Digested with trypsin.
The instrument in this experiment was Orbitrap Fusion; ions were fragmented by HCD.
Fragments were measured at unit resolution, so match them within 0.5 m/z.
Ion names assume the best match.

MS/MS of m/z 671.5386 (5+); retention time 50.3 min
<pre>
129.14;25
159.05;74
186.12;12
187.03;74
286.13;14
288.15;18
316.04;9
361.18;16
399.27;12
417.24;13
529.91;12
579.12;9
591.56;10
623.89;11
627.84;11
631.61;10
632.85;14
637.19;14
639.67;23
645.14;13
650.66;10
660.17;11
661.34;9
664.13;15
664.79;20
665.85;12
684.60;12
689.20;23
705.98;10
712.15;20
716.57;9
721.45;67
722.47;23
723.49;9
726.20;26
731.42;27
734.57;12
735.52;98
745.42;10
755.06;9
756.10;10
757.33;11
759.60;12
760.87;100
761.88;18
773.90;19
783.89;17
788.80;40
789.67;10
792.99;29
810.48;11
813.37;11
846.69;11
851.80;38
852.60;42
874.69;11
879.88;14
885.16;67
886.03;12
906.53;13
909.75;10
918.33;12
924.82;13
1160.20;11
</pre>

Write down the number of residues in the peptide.
It contains 31 residues.

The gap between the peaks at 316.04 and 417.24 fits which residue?
Observed difference: 101.20. Matching residue: threonine (T). Residue mass: 101.05.

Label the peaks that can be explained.
129.14 -> y1-H2O, 159.05 -> imm. W, 186.12 -> y2-H2O, 187.03 -> b2, 288.15 -> a3 or y3-NH3, 316.04 -> b3, 361.18 -> y7(2+), 417.24 -> b4, 721.45 -> y7, 722.47 -> y7 13C, 734.57 -> b13(2+), 851.80 -> y23(3+), 885.16 -> y24(3+), 906.53 -> y9

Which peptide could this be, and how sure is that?
1) DAETGEVVWKRPVIEGHMGELNGKPSTMTGK - 0.99

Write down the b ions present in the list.
b2, b3, b4 and b13.

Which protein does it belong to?
Dehydrogenase (BK022_18175, A0A1S1P2Q2), residues 209 to 239; it is shared, with other genes numbering 1.

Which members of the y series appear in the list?
y7, y9, y23 and y24.